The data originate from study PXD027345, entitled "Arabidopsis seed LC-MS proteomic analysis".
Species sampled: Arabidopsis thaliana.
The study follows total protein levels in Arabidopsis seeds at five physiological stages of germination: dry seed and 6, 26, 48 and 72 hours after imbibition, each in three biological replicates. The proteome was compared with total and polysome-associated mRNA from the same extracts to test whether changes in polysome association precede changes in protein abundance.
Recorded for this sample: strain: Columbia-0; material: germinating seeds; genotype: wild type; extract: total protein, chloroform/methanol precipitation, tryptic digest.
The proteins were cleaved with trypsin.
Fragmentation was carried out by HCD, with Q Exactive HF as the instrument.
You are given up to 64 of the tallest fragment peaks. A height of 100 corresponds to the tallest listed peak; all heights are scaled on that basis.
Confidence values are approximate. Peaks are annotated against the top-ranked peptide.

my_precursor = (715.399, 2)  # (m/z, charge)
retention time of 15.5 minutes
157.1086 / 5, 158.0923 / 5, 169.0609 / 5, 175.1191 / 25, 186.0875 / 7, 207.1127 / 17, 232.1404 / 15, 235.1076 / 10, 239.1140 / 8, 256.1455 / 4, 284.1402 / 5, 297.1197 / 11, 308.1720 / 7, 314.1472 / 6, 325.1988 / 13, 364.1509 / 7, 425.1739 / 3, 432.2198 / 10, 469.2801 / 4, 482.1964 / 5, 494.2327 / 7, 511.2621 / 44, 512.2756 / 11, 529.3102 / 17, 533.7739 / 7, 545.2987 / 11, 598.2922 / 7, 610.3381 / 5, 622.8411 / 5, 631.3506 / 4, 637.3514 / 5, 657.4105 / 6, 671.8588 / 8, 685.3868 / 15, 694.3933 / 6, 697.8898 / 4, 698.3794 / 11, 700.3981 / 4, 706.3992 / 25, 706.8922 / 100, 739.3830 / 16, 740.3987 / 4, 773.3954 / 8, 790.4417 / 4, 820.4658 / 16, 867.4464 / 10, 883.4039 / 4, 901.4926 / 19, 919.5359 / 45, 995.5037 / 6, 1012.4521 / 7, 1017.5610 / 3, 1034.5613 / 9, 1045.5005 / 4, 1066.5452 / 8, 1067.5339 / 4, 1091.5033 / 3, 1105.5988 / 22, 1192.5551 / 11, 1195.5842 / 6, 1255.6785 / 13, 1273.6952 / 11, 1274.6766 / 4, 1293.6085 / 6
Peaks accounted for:
175.1191  y1
232.1404  y2
529.3102  y5
657.4105  y6
820.4658  y7
919.5359  y8
1034.5613  y9
1105.5988  y10
631.3506  y11++
325.1988  b3
511.2621  b5
773.3954  b7
901.4926  b8
1255.6785  b12
157.1086  y1-H2O
158.0923  y1-NH3
622.8411  y11-NH3++
308.1720  b3-NH3
494.2327  b5-NH3
706.3992  parent-H2O++
706.8922  parent-NH3++
ID: PARADVYKPSLGR
Confidence: very high
Chemical formula: C63H104N20O18
Calculated mass: 1428.7837 Da
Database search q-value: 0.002
Measured neutral mass: 1428.783 Da
Peptide ends: one end was not made by the enzyme